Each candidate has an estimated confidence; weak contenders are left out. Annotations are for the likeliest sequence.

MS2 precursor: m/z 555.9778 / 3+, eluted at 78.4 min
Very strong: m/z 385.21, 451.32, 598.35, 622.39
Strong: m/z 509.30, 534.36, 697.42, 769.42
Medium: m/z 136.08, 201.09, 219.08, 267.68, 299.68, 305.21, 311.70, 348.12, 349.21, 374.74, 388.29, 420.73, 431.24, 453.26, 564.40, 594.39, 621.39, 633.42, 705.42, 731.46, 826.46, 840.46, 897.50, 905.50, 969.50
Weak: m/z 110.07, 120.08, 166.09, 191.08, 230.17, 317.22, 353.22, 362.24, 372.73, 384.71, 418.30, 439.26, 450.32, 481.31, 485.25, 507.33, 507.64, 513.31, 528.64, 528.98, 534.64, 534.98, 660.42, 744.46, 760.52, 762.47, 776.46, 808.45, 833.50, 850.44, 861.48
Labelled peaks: 120.08 (F immonium); 191.08 (internal M[Oxidation]A-CO); 201.09 (internal AE); 219.08 (internal M[Oxidation]A); 267.68 (y2-CH4SO++); 299.68 (y2++); 305.21 (cleaved tag); 317.22 (y3-CH4SO++); 348.12 (internal M[Oxidation]AE); 349.21 (y3++); 362.24 (b1); 451.32 (y1); 481.31 (a2); 509.30 (b2); 534.36 (y2-CH4SO); 534.64 (precursor-CH4SO+++); 534.98 (precursor-CH4SO+++ 13C); 594.39 (a3); 598.35 (y2); 622.39 (b3); 633.42 (y3-CH4SO); 697.42 (y3); 705.42 (b4-CH4SO); 762.47 (y4-CH4SO); 769.42 (b4); 776.46 (b5-CH4SO); 808.45 (y4-H2O); 826.46 (y4); 833.50 (y5-CH4SO); 840.46 (b5); 897.50 (y5); 905.50 (b6-CH4SO); 969.50 (b6)
Sequences that fit:
1) [TMTpro]-GFIM[Oxidation]AEVM[Oxidation]K[TMTpro] (confidence 99%)
Elemental formula: C62[13C]14H126N12[15N]4O20S2
Precursor mass error: -0.7 ppm
Share of listed intensity explained: 71%
Bond coverage: 8 of 8
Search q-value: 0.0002

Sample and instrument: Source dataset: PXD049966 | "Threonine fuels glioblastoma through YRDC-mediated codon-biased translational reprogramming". The sample was obtained from Homo sapiens. Conditions of this sample: strain: GSC456; material: glioblastoma stem cells; health: glioblastoma; fraction: 04. The sample was digested using trypsin. Note that the data were acquired on Orbitrap Fusion Lumos with HCD fragmentation.